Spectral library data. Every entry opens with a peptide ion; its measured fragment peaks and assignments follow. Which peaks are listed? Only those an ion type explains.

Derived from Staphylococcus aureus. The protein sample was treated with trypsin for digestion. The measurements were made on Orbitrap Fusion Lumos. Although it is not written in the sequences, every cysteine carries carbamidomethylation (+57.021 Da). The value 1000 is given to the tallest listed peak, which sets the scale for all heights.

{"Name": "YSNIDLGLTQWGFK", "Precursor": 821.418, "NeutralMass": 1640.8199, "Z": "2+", "peaks": [
  {"mz": 120.081, "I": 45, "annotation": "imm(F)"},
  {"mz": 129.102, "I": 30, "annotation": "y1-H2O"},
  {"mz": 130.086, "I": 24, "annotation": "y1-NH3"},
  {"mz": 136.075, "I": 471, "annotation": "imm(Y)"},
  {"mz": 147.112, "I": 74, "annotation": "y1"},
  {"mz": 159.092, "I": 35, "annotation": "imm(W)"},
  {"mz": 200.139, "I": 185, "annotation": "internal-NI-CO"},
  {"mz": 202.081, "I": 82, "annotation": "internal-SN"},
  {"mz": 205.096, "I": 44, "annotation": "internal-GF"},
  {"mz": 223.107, "I": 103, "annotation": "a2"},
  {"mz": 228.133, "I": 77, "annotation": "internal-NI"},
  {"mz": 230.114, "I": 52, "annotation": "internal-TQ"},
  {"mz": 233.093, "I": 57, "annotation": "b2-H2O"},
  {"mz": 244.107, "I": 34, "annotation": "internal-WG"},
  {"mz": 251.101, "I": 110, "annotation": "b2"},
  {"mz": 272.160, "I": 36, "annotation": "internal-GLT"},
  {"mz": 284.198, "I": 40, "annotation": "internal-LGL"},
  {"mz": 294.181, "I": 66, "annotation": "y2"},
  {"mz": 343.159, "I": 81, "annotation": "internal-NID"},
  {"mz": 347.135, "I": 141, "annotation": "b3-H2O"},
  {"mz": 348.122, "I": 30, "annotation": "b3-NH3"},
  {"mz": 351.201, "I": 176, "annotation": "y3"},
  {"mz": 365.145, "I": 216, "annotation": "b3"},
  {"mz": 400.217, "I": 29, "annotation": "internal-GLTQ"},
  {"mz": 430.194, "I": 82, "annotation": "internal-SNID"},
  {"mz": 450.234, "I": 73, "annotation": "a4"},
  {"mz": 478.229, "I": 43, "annotation": "b4"},
  {"mz": 537.282, "I": 469, "annotation": "y4"},
  {"mz": 576.232, "I": 56, "annotation": "b5-NH3"},
  {"mz": 593.249, "I": 69, "annotation": "b5"},
  {"mz": 648.318, "I": 135, "annotation": "y5-NH3"},
  {"mz": 665.342, "I": 124, "annotation": "y5"},
  {"mz": 766.387, "I": 374, "annotation": "y6"},
  {"mz": 879.471, "I": 162, "annotation": "y7"},
  {"mz": 936.493, "I": 1000, "annotation": "y8"},
  {"mz": 1049.573, "I": 448, "annotation": "y9"},
  {"mz": 1147.588, "I": 60, "annotation": "y10-NH3"},
  {"mz": 1164.603, "I": 810, "annotation": "y10"},
  {"mz": 1277.695, "I": 214, "annotation": "y11"}
]}
Match confidence: very high

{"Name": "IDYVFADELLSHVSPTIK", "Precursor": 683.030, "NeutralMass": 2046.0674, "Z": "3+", "peaks": [
  {"mz": 120.080, "I": 146, "annotation": "imm(F)"},
  {"mz": 136.075, "I": 599, "annotation": "imm(Y)"},
  {"mz": 147.112, "I": 80, "annotation": "y1"},
  {"mz": 187.144, "I": 67, "annotation": "internal-TI-CO"},
  {"mz": 201.123, "I": 158, "annotation": "a2"},
  {"mz": 215.139, "I": 48, "annotation": "internal-TI"},
  {"mz": 229.117, "I": 283, "annotation": "b2"},
  {"mz": 235.144, "I": 184, "annotation": "internal-YV-CO"},
  {"mz": 247.144, "I": 44, "annotation": "internal-VF"},
  {"mz": 251.102, "I": 72, "annotation": "internal-DY-CO"},
  {"mz": 260.196, "I": 47, "annotation": "y2"},
  {"mz": 263.138, "I": 83, "annotation": "internal-YV"},
  {"mz": 279.097, "I": 105, "annotation": "internal-DY"},
  {"mz": 334.139, "I": 87, "annotation": "internal-FAD"},
  {"mz": 358.162, "I": 67, "annotation": "internal-DEL"},
  {"mz": 378.167, "I": 62, "annotation": "internal-DYV"},
  {"mz": 392.182, "I": 271, "annotation": "b3"},
  {"mz": 458.297, "I": 155, "annotation": "y4"},
  {"mz": 463.183, "I": 51, "annotation": "internal-FADE"},
  {"mz": 545.330, "I": 218, "annotation": "y5"},
  {"mz": 644.396, "I": 98, "annotation": "y6"},
  {"mz": 742.862, "I": 57, "annotation": "b13-H2O++"},
  {"mz": 781.456, "I": 139, "annotation": "y7"},
  {"mz": 828.441, "I": 84, "annotation": "y15++"},
  {"mz": 868.486, "I": 545, "annotation": "y8"},
  {"mz": 981.571, "I": 437, "annotation": "y9"},
  {"mz": 1094.641, "I": 81, "annotation": "y10"},
  {"mz": 1223.707, "I": 98, "annotation": "y11"},
  {"mz": 1338.734, "I": 259, "annotation": "y12"},
  {"mz": 1409.759, "I": 353, "annotation": "y13"},
  {"mz": 1556.824, "I": 1000, "annotation": "y14"}
]}
Match confidence: very high

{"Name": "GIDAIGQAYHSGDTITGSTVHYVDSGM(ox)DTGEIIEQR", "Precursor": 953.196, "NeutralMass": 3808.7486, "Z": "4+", "peaks": [
  {"mz": 110.071, "I": 83, "annotation": "imm(H)"},
  {"mz": 143.117, "I": 623, "annotation": "a2"},
  {"mz": 171.112, "I": 249, "annotation": "b2"},
  {"mz": 175.118, "I": 99, "annotation": "y1"},
  {"mz": 187.071, "I": 74, "annotation": "internal-DA"},
  {"mz": 286.139, "I": 649, "annotation": "b3"},
  {"mz": 300.155, "I": 111, "annotation": "internal-IDA"},
  {"mz": 301.128, "I": 76, "annotation": "internal-YH"},
  {"mz": 303.177, "I": 320, "annotation": "y2"},
  {"mz": 329.182, "I": 157, "annotation": "a4"},
  {"mz": 357.177, "I": 656, "annotation": "b4"},
  {"mz": 432.220, "I": 445, "annotation": "y3"},
  {"mz": 442.264, "I": 140, "annotation": "a5"},
  {"mz": 470.262, "I": 117, "annotation": "b5"},
  {"mz": 545.305, "I": 531, "annotation": "y4"},
  {"mz": 658.389, "I": 603, "annotation": "y5"},
  {"mz": 787.432, "I": 202, "annotation": "y6"},
  {"mz": 844.453, "I": 1000, "annotation": "y7"},
  {"mz": 945.498, "I": 531, "annotation": "y8"},
  {"mz": 1041.496, "I": 74, "annotation": "b21++"},
  {"mz": 1060.524, "I": 440, "annotation": "y9"},
  {"mz": 1114.509, "I": 422, "annotation": "b22-NH3++"},
  {"mz": 1152.530, "I": 79, "annotation": "b12-H2O"},
  {"mz": 1156.036, "I": 106, "annotation": "y21++"},
  {"mz": 1285.577, "I": 115, "annotation": "b13"},
  {"mz": 1351.609, "I": 340, "annotation": "y12"},
  {"mz": 1386.622, "I": 184, "annotation": "b14"},
  {"mz": 1402.643, "I": 253, "annotation": "y13-CH4SO"},
  {"mz": 1466.645, "I": 347, "annotation": "y13"},
  {"mz": 1501.707, "I": 211, "annotation": "y14-CH4SO"},
  {"mz": 1565.708, "I": 378, "annotation": "y14"},
  {"mz": 1664.768, "I": 134, "annotation": "y15-CH4SO"},
  {"mz": 1728.765, "I": 380, "annotation": "y15"},
  {"mz": 1865.835, "I": 276, "annotation": "y16"},
  {"mz": 2209.998, "I": 198, "annotation": "y20"},
  {"mz": 2247.052, "I": 504, "annotation": "y21-CH4SO"},
  {"mz": 2311.043, "I": 401, "annotation": "y21"},
  {"mz": 2784.273, "I": 175, "annotation": "y26"},
  {"mz": 2921.320, "I": 286, "annotation": "y27"},
  {"mz": 3575.647, "I": 323, "annotation": "y34-CH4SO"},
  {"mz": 3639.639, "I": 472, "annotation": "y34"}
]}
Match confidence: very high